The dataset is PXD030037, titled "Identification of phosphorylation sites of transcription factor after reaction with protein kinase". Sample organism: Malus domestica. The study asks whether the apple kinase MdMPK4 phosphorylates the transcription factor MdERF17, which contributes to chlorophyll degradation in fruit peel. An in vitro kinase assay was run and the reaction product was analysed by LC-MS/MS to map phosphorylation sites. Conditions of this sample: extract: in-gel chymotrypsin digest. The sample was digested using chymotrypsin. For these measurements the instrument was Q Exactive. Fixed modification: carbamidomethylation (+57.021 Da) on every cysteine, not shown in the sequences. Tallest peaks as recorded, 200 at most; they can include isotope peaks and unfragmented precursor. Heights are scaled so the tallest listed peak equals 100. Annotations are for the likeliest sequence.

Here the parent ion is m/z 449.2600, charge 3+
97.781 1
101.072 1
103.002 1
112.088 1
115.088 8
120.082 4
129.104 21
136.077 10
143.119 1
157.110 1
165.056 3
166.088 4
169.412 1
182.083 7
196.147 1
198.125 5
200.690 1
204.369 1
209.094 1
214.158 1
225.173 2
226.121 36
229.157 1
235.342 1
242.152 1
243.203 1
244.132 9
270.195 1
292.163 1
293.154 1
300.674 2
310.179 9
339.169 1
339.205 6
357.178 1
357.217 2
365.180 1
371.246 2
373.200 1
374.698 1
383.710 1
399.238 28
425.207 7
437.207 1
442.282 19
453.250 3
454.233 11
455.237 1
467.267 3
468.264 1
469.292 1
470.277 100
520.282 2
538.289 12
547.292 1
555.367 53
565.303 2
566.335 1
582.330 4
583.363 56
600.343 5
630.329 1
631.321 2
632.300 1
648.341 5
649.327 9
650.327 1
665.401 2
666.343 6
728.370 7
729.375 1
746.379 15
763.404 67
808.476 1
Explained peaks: {"470.277": "b4", "763.404": "y6", "583.363": "b5", "555.367": "a5", "226.121": "internal PQ", "399.238": "b3", "442.282": "a4", "746.379": "y6-NH3", "538.289": "y4", "454.233": "internal PQID", "136.077": "Imm-Y", "649.327": "y5-NH3", "244.132": "internal DK", "310.179": "y2", "182.083": "y1", "425.207": "y3", "339.205": "internal IPQ", "198.125": "internal PQ-CO", "648.341": "y5-H2O", "582.330": "internal PQIDK", "453.250": "b4-NH3", "357.217": "internal IDK", "520.282": "y4-H2O", "371.246": "a3", "112.088": "Imm-R-NH3", "373.200": "y6-H2O^2", "808.476": "b7", "293.154": "y2-NH3", "214.158": "internal QI-CO", "357.178": "internal QID", "270.195": "b2", "566.335": "b5-NH3", "101.072": "Imm-Q", "242.152": "internal QI", "650.327": "y5-NH3 13C", "455.237": "internal PQID 13C"}
Likeliest peptide: RIEAIPQIDKY
Confidence: 99%
Mods: none | Elemental formula: C61H100N16O18 | Intensity explained: 85% | Protein: Glutathione S-transferase class-mu 26 kDa isozyme (P08515) | Taxon: Schistosoma japonicum | Cleavage: one end was not made by the enzyme